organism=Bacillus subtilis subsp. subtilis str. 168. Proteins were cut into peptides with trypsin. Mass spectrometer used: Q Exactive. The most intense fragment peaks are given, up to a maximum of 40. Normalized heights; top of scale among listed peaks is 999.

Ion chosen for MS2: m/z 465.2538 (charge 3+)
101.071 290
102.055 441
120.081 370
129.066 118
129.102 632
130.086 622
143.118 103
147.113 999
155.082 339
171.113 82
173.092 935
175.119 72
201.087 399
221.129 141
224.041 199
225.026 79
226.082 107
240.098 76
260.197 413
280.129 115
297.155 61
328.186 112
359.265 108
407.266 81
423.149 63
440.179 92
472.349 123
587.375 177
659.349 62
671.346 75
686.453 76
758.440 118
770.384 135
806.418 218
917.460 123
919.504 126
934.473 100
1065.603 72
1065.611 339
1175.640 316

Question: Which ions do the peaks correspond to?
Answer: 147.113 = y1 +K, 260.197 = y2 +I, 407.266 = y3 +F, 1065.611 = y8, 201.087 = b2 +AE, 129.102 = y1-H2O, 130.086 = y1-NH3, 173.092 = a2, 440.179 = internal-YEF, 659.349 = internal-PIRYE, 806.418 = internal-PIRYEF, 101.071 = Imm-Q, 102.055 = Imm-E, 120.081 = Imm-F

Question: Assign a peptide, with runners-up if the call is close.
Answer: AEQPIRYEFIK - 0.99

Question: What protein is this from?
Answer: Queuine tRNA-ribosyltransferase (tgt, O32053), residues 2 to 12.

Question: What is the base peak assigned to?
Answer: That peak, m/z 147.113, is y1: the last residue (K), charge 1+.